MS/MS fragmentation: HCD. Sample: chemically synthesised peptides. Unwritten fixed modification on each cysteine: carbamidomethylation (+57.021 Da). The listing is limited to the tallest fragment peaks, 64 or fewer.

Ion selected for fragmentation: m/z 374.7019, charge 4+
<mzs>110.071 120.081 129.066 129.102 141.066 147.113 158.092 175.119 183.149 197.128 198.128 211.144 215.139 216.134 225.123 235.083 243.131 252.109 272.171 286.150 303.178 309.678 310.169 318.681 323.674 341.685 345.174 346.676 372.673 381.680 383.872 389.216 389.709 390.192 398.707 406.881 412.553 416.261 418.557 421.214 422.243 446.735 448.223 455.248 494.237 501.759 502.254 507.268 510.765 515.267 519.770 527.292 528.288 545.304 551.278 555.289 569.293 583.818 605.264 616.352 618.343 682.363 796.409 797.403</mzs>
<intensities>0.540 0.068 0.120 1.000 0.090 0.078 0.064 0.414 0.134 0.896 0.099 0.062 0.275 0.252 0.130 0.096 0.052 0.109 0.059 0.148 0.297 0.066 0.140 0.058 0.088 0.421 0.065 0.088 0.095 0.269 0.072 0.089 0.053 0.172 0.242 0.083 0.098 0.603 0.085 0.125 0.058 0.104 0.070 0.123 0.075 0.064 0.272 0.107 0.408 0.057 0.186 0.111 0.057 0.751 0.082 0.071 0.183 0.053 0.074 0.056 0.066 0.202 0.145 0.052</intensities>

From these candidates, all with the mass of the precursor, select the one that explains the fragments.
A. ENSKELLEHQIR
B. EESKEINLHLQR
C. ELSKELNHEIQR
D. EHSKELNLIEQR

Answer: C (ELSKELNHEIQR). Matched b and y ions by option: 4 for A, 3 for B, 13 for C and 3 for D.

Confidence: near certain
Fragment assignments:
  175.119 y1
  303.178 y2
  416.261 y3
  545.304 y4
  682.363 y5
  341.685 y5(2+)
  796.409 y6
  398.707 y6(2+)
  455.248 y7(2+)
  519.770 y8(2+)
  583.818 y9(2+)
  418.557 y10(3+)
  243.131 b2
  158.092 y1-17
  286.150 y2-17
  527.292 y4-18
  390.192 y6-17(2+)
  446.735 y7-17(2+)
  510.765 y8-18(2+)
  225.123 b2-18
  569.293 b5-18
  797.403 b7-17
  215.139 a2
  216.134 int(SK)
  252.109 int(NH)
  345.174 int(SKE)
  494.237 int(ELNH)
  110.071 H immonium